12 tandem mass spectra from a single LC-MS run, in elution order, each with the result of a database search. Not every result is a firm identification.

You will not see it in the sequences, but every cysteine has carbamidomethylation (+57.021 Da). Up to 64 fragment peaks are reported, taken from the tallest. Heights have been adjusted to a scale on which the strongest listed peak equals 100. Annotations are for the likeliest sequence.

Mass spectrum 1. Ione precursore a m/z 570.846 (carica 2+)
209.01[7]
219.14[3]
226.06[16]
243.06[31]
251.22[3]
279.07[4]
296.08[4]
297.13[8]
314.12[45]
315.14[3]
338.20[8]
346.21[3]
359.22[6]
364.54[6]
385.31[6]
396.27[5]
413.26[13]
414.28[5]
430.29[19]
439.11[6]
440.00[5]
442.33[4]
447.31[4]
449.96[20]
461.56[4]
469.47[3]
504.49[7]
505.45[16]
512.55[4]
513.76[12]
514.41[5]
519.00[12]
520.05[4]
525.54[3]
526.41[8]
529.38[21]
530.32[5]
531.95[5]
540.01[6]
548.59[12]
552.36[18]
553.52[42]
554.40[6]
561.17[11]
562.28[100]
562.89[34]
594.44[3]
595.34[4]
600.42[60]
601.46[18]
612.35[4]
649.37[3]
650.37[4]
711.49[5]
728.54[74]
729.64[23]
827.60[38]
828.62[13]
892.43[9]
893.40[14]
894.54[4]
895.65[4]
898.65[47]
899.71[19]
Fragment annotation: y(3) +IAR = 359.22 | y(4) +A = 430.29 | y(5) +V = 529.38 | y(6) +A = 600.42 | y(7) +K = 728.54 | y(8) +V = 827.60 | y(9) +A = 898.65 | y(9)^2+ = 449.96 | b(2) +NQ = 243.06 | b(3) +A = 314.12 | b(4) +V = 413.26 | b(6) +KA = 612.35 | b(9) +VAI = 895.65 | b(2)-NH3 = 226.06 | b(3)-H2O = 296.08 | b(3)-NH3 = 297.13 | b(4)-NH3 = 396.27 | b(6)-H2O = 594.44 | b(6)-NH3 = 595.34 | a(4) = 385.31 | prec-H2O^2+ = 562.28 | y(5) iso1 = 530.32 | y(6) iso1 = 601.46 | y(7) iso1 = 729.64 | y(8) iso1 = 828.62 | y(9) iso1 = 899.71
Possible peptides:
* NQAVKAVAIAR | near certain
Monoisotopic mass: 1139.6775 Da
Share of listed intensity explained: 66%
Bonds covered: 8 of 10
Peptide ends: one end was not made by the enzyme
Stretches of unproven order: N1-Q2, A10-R11

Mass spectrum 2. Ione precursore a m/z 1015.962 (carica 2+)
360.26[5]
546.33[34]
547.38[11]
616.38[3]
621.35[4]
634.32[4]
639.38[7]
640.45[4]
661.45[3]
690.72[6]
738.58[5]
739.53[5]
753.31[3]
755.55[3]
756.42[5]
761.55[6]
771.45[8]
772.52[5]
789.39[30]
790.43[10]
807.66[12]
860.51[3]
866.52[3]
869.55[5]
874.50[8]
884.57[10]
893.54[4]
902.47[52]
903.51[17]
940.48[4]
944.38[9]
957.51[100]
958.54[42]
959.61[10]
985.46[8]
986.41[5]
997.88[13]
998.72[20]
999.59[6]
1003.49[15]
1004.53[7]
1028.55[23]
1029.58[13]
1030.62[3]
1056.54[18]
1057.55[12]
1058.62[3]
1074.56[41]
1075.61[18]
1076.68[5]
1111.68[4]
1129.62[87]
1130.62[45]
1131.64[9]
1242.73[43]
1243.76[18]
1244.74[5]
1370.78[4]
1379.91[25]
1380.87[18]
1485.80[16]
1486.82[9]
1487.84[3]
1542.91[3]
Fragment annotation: y(4) = 360.26 | y(6) +GE = 546.33 | y(7) +D = 661.45 | y(9) +AQ = 860.51 | y(10) +P = 957.51 | y(11) +A = 1028.55 | y(12) +T = 1129.62 | y(13) +I = 1242.73 | y(14) +H = 1379.91 | y(16)^2+ +AY = 807.66 | b(9) = 902.47 | b(10) +T = 1003.49 | b(11) +A = 1074.56 | b(14) +PAQ = 1370.78 | b(15) +D = 1485.80 | y(10)-NH3 = 940.48 | y(12)-H2O = 1111.68 | b(7)-H2O = 634.32 | b(10)-H2O = 985.46 | b(11)-H2O = 1056.54 | a(9) = 874.50 | y(8)-H2O or b(8)-H2O = 771.45 | b(8) or y(8) = 789.39 | y(6) iso1 = 547.38 | b(9) iso1 = 903.51 | y(10) iso1 = 958.54 | b(10)-H2O iso1 = 986.41 | b(10) iso1 = 1004.53 | y(11) iso1 = 1029.58 | b(11)-H2O iso1 = 1057.55 | b(11) iso1 = 1075.61 | y(12) iso1 = 1130.62 | y(13) iso1 = 1243.76 | y(14) iso1 = 1380.87 | b(15) iso1 = 1486.82
Possible peptides:
* GSTGDAYHITAPAQDGEGGAR | near certain
Monoisotopic mass: 2029.9090 Da
Share of listed intensity explained: 81%
Bonds covered: 10 of 20
Peptide ends: one end was not made by the enzyme
Stretches of unproven order: G1-D5, A6-Y7, A13-Q14, G16-E17, G18-R21

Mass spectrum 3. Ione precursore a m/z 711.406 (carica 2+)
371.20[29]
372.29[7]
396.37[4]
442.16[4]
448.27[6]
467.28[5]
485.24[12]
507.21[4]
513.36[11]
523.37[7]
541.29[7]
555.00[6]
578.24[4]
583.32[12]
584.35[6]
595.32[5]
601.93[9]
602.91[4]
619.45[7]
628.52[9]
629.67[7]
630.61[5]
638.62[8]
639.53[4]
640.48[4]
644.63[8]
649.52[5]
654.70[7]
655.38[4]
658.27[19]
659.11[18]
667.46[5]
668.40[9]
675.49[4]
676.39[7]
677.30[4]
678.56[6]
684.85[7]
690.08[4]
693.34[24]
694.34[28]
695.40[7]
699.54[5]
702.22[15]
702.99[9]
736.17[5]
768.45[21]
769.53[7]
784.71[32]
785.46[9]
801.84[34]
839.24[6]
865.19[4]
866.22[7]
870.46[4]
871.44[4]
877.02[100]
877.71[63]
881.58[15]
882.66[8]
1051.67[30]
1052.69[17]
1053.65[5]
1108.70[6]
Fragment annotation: y(3) +PVR = 371.20 | y(5) +PD = 583.32 | y(7) +GK = 768.45 | y(8) +I = 881.58 | y(11) +AGV = 1108.70 | b(5) = 442.16 | b(6) +V = 541.29 | b(11) = 1051.67 | b(6)-H2O = 523.37 | a(6) = 513.36 | b(8)-H2O or y(6)-H2O = 693.34 | y(6)-NH3 or b(8)-NH3 = 694.34 | prec-H2O^2+ = 702.22 | y(3) iso1 = 372.29 | y(5) iso1 = 584.35 | y(7) iso1 = 769.53 | y(8) iso1 = 882.66 | b(11) iso1 = 1052.69
Possible peptides:
* IAEAGVIGKPDPVR | near certain
Monoisotopic mass: 1420.8038 Da
Share of listed intensity explained: 33%
Bonds covered: 6 of 13
Peptide ends: one end was not made by the enzyme
Stretches of unproven order: I1-E3, A4-G5, G8-K9, P10-D11, P12-R14

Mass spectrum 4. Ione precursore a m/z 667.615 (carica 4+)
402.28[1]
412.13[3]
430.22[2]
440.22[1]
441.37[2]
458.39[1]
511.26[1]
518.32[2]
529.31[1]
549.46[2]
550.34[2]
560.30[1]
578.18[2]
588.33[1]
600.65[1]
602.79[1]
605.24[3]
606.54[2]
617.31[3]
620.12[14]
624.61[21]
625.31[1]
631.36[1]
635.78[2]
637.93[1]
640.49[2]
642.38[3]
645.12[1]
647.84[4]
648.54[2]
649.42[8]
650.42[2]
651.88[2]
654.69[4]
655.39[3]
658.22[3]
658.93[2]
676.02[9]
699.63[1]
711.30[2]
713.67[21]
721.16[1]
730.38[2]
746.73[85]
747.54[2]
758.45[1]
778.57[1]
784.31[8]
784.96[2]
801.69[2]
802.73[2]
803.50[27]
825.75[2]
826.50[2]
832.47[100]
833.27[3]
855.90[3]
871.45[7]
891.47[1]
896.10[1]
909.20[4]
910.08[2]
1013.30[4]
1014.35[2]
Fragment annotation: y(6) = 518.32 | y(7) +V = 617.31 | y(8) +I = 730.38 | y(20)^2+ = 1013.30 | y(20)^3+ = 676.02 | y(21)^3+ +L = 713.67 | y(22)^3+ +V = 746.73 | y(23)^3+ +I = 784.31 | y(25)^3+ +SG = 832.47 | b(7) = 642.38 | b(5)-H2O = 412.13
Possible peptides:
* TASGIVLPDSAKEKPQEGKIVAAGSGR via the M+1 peak | likely
* TASGIVLPDSAKEKPQ[Deamidated]EGKIVAAGSGR | long shot

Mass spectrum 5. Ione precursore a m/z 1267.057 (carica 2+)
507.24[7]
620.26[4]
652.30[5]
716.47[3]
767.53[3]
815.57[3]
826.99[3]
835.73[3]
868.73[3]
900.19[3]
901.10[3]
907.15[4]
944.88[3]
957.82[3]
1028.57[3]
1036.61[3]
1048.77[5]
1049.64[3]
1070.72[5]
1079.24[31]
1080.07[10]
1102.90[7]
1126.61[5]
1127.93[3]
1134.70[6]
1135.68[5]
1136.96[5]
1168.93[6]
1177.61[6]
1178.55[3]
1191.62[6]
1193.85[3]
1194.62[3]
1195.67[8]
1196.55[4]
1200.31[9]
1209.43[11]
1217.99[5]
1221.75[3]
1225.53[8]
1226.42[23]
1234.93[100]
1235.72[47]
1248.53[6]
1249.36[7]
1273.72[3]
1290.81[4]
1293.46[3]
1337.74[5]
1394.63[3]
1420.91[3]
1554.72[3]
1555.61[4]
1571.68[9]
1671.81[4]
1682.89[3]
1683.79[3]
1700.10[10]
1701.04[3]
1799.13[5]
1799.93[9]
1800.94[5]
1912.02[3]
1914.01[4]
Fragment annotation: y(4) = 507.24 | y(5) +I = 620.26 | y(9) = 1048.77 | y(10) +F = 1195.67 | y(13) +CSE = 1571.68 | y(14) +K = 1700.10 | y(15) +V = 1799.13 | y(15)^2+ = 900.19 | y(19)^2+ = 1079.24 | b(12) = 1337.74 | b(16) = 1799.93 | b(21)^2+ = 1200.31 | y(10)-H2O = 1177.61 | y(13)-NH3 = 1554.72 | y(14)-NH3 = 1682.89 | b(8)-H2O = 815.57 | b(11)-NH3 = 1191.62 | y(9) iso1 = 1049.64 | y(10)-H2O iso1 = 1178.55 | y(10) iso1 = 1196.55 | y(13)-NH3 iso1 = 1555.61 | y(14)-NH3 iso1 = 1683.79 | y(14) iso1 = 1701.04 | b(16) iso1 = 1800.94
Possible peptides:
* LM[Oxidation]DGATEVKCSEFGEELIKNMD via the M+1 peak | very likely
Monoisotopic mass: 2531.1230 Da
Share of listed intensity explained: 31%
Bonds covered: 10 of 21
Stretches of unproven order: L1-D3, G4-E7, C10-E12, G14-E16, K19-M21

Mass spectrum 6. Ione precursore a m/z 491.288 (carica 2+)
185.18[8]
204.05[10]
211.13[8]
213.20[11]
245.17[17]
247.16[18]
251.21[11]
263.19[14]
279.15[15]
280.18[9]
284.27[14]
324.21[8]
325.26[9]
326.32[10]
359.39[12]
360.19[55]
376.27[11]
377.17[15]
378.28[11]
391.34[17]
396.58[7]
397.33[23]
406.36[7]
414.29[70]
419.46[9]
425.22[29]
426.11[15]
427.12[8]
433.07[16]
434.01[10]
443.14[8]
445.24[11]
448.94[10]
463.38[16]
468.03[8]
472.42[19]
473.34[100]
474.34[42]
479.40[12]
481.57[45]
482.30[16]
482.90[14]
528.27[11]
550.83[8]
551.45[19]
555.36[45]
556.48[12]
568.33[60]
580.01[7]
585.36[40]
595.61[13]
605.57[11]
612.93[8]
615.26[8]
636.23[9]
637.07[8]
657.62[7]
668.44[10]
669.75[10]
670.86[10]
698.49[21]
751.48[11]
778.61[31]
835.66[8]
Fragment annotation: y(2) +GQ = 204.05 | y(4) +PL = 414.29 | y(5) +N = 528.27 | y(6) +G = 585.36 | y(7) +I = 698.49 | b(2) +VI = 213.20 | b(3) +A = 284.27 | b(4) +I = 397.33 | b(6) +GN = 568.33 | b(8) +PL = 778.61 | b(9) +G = 835.66 | a(2) = 185.18 | prec-H2O^2+ = 482.30
Possible peptides:
* VIAIGNPLGQ | near certain
Monoisotopic mass: 980.5655 Da
Share of listed intensity explained: 28%
Bonds covered: 7 of 9
Peptide ends: one end was not made by the enzyme
Stretches of unproven order: V1-I2, P7-L8

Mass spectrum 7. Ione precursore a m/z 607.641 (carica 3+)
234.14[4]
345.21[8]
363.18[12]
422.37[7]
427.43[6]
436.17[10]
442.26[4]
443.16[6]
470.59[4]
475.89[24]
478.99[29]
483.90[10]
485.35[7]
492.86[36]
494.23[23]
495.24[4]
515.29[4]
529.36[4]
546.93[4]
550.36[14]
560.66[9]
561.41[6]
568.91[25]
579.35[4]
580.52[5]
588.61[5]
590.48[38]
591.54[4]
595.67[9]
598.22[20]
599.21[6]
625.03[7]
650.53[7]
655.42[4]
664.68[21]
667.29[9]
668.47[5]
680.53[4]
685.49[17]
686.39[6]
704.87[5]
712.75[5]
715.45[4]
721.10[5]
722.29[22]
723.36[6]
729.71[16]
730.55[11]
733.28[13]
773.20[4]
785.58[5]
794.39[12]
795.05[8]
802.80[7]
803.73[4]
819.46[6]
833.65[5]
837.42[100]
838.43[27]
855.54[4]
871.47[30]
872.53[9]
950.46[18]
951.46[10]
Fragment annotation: y(2) +SK = 234.14 | y(3) +E = 363.18 | y(4) +M = 494.23 | y(6) +DL = 722.29 | y(7) +D = 837.42 | y(8) +L = 950.46 | y(8)^2+ = 475.89 | y(9)^2+ +W = 568.91 | y(12)^2+ +ELS = 733.28 | b(5) = 485.35 | b(6) +L = 598.22 | b(7) +S = 685.49 | b(8) +W = 871.47 | b(8)^2+ = 436.17 | b(9)^2+ +L = 492.86 | b(10)^2+ +D = 550.36 | b(12)^2+ +DL = 664.68 | b(13)^2+ +M = 729.71 | b(14)^2+ +E = 794.39 | y(3)-H2O = 345.21 | b(7)-H2O = 667.29 | b(9)-H2O^2+ = 483.90 | y(4) iso1 = 495.24 | b(6) iso1 = 599.21 | b(7)-H2O iso1 = 668.47 | b(7) iso1 = 686.39 | y(6) iso1 = 723.36 | y(7) iso1 = 838.43 | b(8) iso1 = 872.53 | y(8) iso1 = 951.46
Possible peptides:
* GVKAELSWLDDLMESK | near certain
Monoisotopic mass: 1819.9026 Da
Share of listed intensity explained: 68%
Bonds covered: 10 of 15
Peptide ends: one end was not made by the enzyme
Stretches of unproven order: G1-A4, D11-L12, S15-K16

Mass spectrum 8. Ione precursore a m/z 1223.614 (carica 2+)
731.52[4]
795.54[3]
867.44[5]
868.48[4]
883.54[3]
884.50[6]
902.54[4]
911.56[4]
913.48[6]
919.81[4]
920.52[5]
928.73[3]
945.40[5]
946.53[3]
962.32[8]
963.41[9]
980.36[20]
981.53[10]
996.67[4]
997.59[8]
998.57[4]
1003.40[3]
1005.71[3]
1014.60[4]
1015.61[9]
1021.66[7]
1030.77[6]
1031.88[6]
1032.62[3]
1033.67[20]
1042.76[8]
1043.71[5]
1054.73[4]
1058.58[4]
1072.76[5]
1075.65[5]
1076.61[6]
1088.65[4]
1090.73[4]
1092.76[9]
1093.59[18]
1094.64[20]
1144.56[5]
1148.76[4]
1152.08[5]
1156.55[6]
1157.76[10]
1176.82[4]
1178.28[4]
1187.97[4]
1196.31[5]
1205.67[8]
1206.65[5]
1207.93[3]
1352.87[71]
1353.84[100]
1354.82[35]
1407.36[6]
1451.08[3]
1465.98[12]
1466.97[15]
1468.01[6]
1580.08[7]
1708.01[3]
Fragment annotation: y(7) = 731.52 | y(10) +PTI = 1042.76 | y(13) +PVN = 1352.87 | y(14) +I = 1465.98 | y(16) +EI = 1708.01 | b(8) = 867.44 | b(9) +I = 980.36 | b(10) +I = 1093.59 | b(9)-H2O = 962.32 | b(9)-NH3 = 963.41 | b(10)-H2O = 1075.65 | b(10)-NH3 = 1076.61 | b(8) iso1 = 868.48 | b(9) iso1 = 981.53 | y(10) iso1 = 1043.71
Possible peptides:
* AMQ[Deamidated]DAGYEIIPVNPTIDEALGVK via the M+1 peak | likely
* AMQ[Deamidated]DAGYEIIPVN[Deamidated]PTIDEALGVK | long shot

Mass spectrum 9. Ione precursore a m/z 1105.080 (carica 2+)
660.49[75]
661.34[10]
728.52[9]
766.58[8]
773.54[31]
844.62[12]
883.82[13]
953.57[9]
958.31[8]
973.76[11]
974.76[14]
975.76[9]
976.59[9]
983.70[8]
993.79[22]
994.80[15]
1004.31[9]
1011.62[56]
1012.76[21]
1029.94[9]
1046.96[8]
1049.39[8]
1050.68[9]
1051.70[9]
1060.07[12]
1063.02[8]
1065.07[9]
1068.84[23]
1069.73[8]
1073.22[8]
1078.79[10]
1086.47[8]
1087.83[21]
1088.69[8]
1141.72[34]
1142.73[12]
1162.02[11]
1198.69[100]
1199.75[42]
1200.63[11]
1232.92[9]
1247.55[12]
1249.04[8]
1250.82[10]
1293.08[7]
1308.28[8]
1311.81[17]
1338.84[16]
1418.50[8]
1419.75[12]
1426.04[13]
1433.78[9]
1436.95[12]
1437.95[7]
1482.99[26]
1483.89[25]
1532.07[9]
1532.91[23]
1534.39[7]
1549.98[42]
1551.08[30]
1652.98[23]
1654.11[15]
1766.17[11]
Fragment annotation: y(6) = 660.49 | y(7) +L = 773.54 | y(8) +A = 844.62 | y(11) +PEA = 1141.72 | y(12) +G = 1198.69 | y(13) +I = 1311.81 | y(15) +GN = 1482.99 | y(17) +GL = 1652.98 | y(18) +L = 1766.17 | y(18)^2+ = 883.82 | b(11) = 1011.62 | b(12) +G = 1068.84 | b(16) = 1436.95 | b(17) +L = 1549.98 | b(9)-H2O = 766.58 | b(12)-H2O = 1050.68 | b(12)-NH3 = 1051.70 | b(16)-NH3 = 1419.75 | b(17)-NH3 = 1532.91 | a(11) = 983.70 | y(6) iso1 = 661.34 | b(11) iso1 = 1012.76 | b(12) iso1 = 1069.73 | y(11) iso1 = 1142.73 | y(12) iso1 = 1199.75 | b(16) iso1 = 1437.95 | y(15) iso1 = 1483.89 | b(17) iso1 = 1551.08 | y(17) iso1 = 1654.11
Possible peptides:
* DGTAVLGLGNIGPEAALPVMEGK | very likely
Monoisotopic mass: 2208.1460 Da
Share of listed intensity explained: 66%
Bonds covered: 9 of 22
Peptide ends: one end was not made by the enzyme
Stretches of unproven order: D1-V5, G7-L8, G9-N10, P13-A15, P18-K23

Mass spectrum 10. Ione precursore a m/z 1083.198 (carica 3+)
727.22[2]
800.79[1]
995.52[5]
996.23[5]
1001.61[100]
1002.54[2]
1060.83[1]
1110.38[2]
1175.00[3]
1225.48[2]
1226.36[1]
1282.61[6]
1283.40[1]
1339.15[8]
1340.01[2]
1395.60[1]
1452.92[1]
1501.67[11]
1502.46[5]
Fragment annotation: y(19)^2+ = 1175.00 | y(20)^2+ +T = 1225.48 | y(25)^3+ or a(9) = 1001.61 | b(25)^2+ or y(25)^2+ = 1501.67
Possible peptides:
* FVPDILNTEVYDEIFPVKNEEAFEYAR | very likely
Monoisotopic mass: 3246.5761 Da
Share of listed intensity explained: 73%
Bonds covered: 2 of 26
Peptide ends: one end was not made by the enzyme
Stretches of unproven order: F1-N7, E9-R27

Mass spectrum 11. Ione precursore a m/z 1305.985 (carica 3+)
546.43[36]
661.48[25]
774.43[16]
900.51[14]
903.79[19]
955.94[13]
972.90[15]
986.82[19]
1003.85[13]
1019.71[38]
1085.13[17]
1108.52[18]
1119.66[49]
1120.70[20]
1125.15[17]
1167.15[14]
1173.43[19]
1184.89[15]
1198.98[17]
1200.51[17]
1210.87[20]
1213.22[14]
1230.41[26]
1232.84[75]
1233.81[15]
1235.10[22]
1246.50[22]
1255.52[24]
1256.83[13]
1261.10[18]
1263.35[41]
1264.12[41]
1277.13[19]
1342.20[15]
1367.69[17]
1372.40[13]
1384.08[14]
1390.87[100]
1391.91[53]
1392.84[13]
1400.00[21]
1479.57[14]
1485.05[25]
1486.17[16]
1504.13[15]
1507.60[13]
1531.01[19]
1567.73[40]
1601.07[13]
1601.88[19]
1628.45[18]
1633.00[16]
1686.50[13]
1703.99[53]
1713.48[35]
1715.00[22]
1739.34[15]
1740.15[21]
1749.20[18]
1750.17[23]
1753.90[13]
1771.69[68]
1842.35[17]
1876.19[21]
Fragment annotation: y(5) = 546.43 | y(6) +D = 661.48 | y(7) +I = 774.43 | y(10) +TDE = 1119.66 | y(11) +L = 1232.84 | y(13) +SA = 1390.87 | y(15) +EI = 1633.00 | y(17) +QD = 1876.19 | y(29)^2+ = 1567.73 | b(12) = 1184.89 | b(15) +KAT = 1485.05 | b(21)^2+ = 1085.13 | b(29)^2+ = 1507.60 | b(31)^2+ +EI = 1628.45 | y(27)-H2O^2+ = 1479.57 | y(10) iso1 = 1120.70 | y(11) iso1 = 1233.81 | y(13) iso1 = 1391.91 | b(15) iso1 = 1486.17
Possible peptides:
* LVVQAGNTGTQDKATDLQSIQDEISALTDEIDGISNR | very likely
Monoisotopic mass: 3914.9345 Da
Share of listed intensity explained: 38%
Bonds covered: 13 of 36
Peptide ends: one end was not made by the enzyme
Stretches of unproven order: L1-T8, G9-D12, K13-T15, D16-I20, E23-I24, S25-A26, T28-D29, G33-R37

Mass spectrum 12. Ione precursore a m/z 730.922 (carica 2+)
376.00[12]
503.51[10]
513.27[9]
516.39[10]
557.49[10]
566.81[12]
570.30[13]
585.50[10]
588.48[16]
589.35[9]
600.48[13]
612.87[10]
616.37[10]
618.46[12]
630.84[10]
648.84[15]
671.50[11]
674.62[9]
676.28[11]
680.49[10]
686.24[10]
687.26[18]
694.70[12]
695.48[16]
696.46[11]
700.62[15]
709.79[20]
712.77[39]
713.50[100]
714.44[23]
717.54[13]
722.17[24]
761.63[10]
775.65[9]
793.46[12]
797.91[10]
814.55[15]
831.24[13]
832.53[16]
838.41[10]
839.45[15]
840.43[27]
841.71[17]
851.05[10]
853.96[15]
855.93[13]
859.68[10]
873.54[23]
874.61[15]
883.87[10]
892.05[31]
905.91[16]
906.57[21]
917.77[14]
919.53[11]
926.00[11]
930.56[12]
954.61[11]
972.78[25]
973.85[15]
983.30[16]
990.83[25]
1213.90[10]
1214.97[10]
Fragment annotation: y(7) = 588.48 | y(9) +LI = 814.55 | y(11) +GT = 972.78 | b(8) = 873.54 | b(9) +G = 930.56 | b(12) +GII = 1213.90 | prec-H2O^2+ = 722.17 | b(8) iso1 = 874.61 | y(11) iso1 = 973.85
Possible peptides:
* DFLIGTLIGGIIGAT | likely

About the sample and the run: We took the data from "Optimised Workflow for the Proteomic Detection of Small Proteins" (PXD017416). The sample originates from Bacillus subtilis subsp. subtilis str. 168. Sample details: strain: 168 trp+; material: cells (intracellular proteins); extract: Arg-C digest; method: LTQ Orbitrap Elite, CID. Method used for fragmentation: CID. Low-resolution MS/MS; allow 0.5 m/z on fragment masses.